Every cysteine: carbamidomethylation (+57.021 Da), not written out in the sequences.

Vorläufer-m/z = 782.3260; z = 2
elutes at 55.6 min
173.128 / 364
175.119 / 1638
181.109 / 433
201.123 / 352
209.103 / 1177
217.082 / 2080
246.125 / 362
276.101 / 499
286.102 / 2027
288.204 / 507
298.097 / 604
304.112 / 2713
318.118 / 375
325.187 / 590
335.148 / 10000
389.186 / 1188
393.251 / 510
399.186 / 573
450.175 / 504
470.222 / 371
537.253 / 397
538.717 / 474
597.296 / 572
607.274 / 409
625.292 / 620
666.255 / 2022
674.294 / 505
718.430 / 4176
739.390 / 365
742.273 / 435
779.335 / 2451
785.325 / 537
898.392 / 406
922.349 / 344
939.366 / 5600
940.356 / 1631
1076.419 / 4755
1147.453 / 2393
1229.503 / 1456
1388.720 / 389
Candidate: TDSLAHCISEDCR (confidence 99%)
Mods: only the fixed ones | Precursor error: -5.0 ppm | Explained intensity: 81% | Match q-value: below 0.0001 | From protein: ADP-ribose glycohydrolase OARD1 (OARD1, Q9Y530) | Neutral mass: 1562.637 Da | Residues whose order the peaks leave open: T1-D2, S9-E10
Ions assigned: y1 at 175.12, y2 at 335.15, y3 at 450.18, y5 at 666.26, y6 at 779.34, y7 at 939.37, y8 at 1076.42, y8++ at 538.72, y9 at 1147.45, y11++ at 674.29, b2 at 217.08, b3 at 304.11, b6 at 625.29, b7 at 785.33, b8 at 898.39, b11 at 1229.50, y2-NH3 at 318.12, y7-NH3 at 922.35, b3-H2O at 286.10, b4-H2O at 399.19, b5-H2O at 470.22, b6-H2O at 607.27, a6 at 597.30, int(SL-CO) at 173.13, int(AH-CO) at 181.11, int(SL) at 201.12, int(AH) at 209.10, int(HC) at 298.10

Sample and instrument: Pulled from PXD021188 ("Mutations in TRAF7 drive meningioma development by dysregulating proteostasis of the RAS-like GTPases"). The sample material stems from Homo sapiens. The sample: material: primary meningeal cells; extract: tryptic digest, total proteome. The digestion used trypsin. Mass spectrometer: Q Exactive HF.